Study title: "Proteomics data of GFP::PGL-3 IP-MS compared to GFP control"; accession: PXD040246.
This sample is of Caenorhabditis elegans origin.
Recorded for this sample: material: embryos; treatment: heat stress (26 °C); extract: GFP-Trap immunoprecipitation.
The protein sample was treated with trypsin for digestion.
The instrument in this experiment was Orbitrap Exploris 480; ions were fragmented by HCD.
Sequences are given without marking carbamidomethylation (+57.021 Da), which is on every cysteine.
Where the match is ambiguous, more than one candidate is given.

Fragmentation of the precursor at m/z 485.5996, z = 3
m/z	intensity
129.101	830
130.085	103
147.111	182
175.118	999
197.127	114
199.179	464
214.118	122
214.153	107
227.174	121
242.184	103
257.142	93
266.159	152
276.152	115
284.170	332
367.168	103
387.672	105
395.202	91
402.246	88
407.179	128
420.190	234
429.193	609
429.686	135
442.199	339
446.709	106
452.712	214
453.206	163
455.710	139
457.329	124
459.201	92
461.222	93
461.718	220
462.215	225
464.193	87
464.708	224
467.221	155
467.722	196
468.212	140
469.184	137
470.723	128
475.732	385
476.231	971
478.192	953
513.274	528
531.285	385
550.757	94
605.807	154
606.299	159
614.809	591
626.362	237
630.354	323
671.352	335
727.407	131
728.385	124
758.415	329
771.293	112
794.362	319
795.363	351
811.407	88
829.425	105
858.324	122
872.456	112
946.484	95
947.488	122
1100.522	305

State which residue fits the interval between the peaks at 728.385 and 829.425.
A residue mass of 101.048, that of threonine (T), matches the observed gap of 101.040.

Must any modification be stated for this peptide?
No modifications to list.

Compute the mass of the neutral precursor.
It comes to 1453.777 Da, via (m/z − 1.00728) × 3.

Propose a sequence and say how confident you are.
{"ILKDEETLTQHK": 0.99}

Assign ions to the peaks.
129.101 y1-18, 614.809 y10(2+), 513.274 y4, 199.179 a2, 671.352 y11(2+), 284.170 y2, 1100.522 y9, 626.362 y5, 147.111 y1, 606.299 y10-17(2+), 605.807 y10-18(2+), 266.159 y2-18, 727.407 y6, 728.385 b6, 227.174 b2, 829.425 b7, 367.168 TQH internal, 130.085 y1-17, 550.757 y9(2+), 257.142 y4(2+), 395.202 y3-17, 811.407 b7-18

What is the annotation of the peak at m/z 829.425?
At m/z 829.425: b7, corresponding to the first 7 residues (ILKDEET), charge 1+.

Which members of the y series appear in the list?
y1, y2, y4, y5, y6, y9, y10 and y11.

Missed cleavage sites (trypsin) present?
Missed cleavage count: 1; located after K3.